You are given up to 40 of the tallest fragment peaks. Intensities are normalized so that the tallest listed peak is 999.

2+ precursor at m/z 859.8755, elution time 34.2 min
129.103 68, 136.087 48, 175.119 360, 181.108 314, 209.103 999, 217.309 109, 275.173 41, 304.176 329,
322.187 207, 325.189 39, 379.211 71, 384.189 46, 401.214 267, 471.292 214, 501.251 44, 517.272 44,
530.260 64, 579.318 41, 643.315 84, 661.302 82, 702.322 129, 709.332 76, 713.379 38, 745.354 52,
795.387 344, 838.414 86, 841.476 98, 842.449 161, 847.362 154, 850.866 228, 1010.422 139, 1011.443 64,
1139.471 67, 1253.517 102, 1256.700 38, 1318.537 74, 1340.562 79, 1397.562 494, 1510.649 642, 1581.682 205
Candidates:
1) HAIGSNEYGEMEPER, firm
Explained intensity: 74%
Species: Mus musculus
Peaks accounted for: 175.12: y1, 181.11: a2, 209.10: b2, 304.18: b3-H2O, 322.19: b3, 379.21: b4, 384.19: y3-NH3, 401.21: y3, 530.26: y4, 661.30: y5, 709.33: b7, 847.36: y7, 850.87: parent-H2O++, 1010.42: y8, 1139.47: y9, 1253.52: y10, 1318.54: b12, 1340.56: y11, 1397.56: y12, 1510.65: y13, 1581.68: y14

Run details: The sample analysed here came from Mus musculus. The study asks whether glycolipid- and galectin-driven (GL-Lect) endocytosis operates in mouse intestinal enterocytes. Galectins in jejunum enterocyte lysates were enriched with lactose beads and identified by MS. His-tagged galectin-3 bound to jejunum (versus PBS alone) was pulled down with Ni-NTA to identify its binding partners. Recorded for this sample: strain: C57BL/6; material: jejunum enterocytes. Proteolytic enzyme: trypsin. Precursor fragmentation: HCD.